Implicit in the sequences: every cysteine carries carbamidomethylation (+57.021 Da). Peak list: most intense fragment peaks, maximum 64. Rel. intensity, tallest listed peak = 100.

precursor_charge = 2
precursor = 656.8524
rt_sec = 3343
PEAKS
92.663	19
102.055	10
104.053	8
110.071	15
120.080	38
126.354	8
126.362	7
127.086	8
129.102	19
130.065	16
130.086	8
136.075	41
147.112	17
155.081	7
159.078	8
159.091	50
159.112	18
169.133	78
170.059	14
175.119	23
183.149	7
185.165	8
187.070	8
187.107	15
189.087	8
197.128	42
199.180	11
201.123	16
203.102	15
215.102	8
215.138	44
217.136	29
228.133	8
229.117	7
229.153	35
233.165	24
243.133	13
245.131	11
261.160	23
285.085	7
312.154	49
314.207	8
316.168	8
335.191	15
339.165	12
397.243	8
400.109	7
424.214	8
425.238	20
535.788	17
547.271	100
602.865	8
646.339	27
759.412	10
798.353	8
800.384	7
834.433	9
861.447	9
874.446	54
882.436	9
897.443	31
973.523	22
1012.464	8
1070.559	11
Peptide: ELPVDIVPDSTK 99%
Modified residues: none
Formula: C58H97N13O21
Precursor mass error: -1.5 ppm
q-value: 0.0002
Protein's organism: Homo sapiens
Observed mass: 1311.690 Da
Residues whose order the peaks leave open: E1-L2, P8-D9, S10-T11
Identified fragments:
y5: 547.271
y8: 874.446
int. PVD: 312.154
a2: 215.138
y6: 646.339
y9: 973.523
int. LPVD: 425.238
y1-H2O: 129.102
y1: 147.112
y10++: 535.788
y3: 335.191
b2: 243.133
y10: 1070.559
y7: 759.412
a1: 102.055
y1-NH3: 130.086

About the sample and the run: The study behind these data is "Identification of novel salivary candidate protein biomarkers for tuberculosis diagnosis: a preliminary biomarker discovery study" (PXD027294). Sample species: Homo sapiens. The sample: material: saliva. The proteins underwent trypsin digestion. For these measurements the instrument was Q Exactive and fragmentation was done by HCD.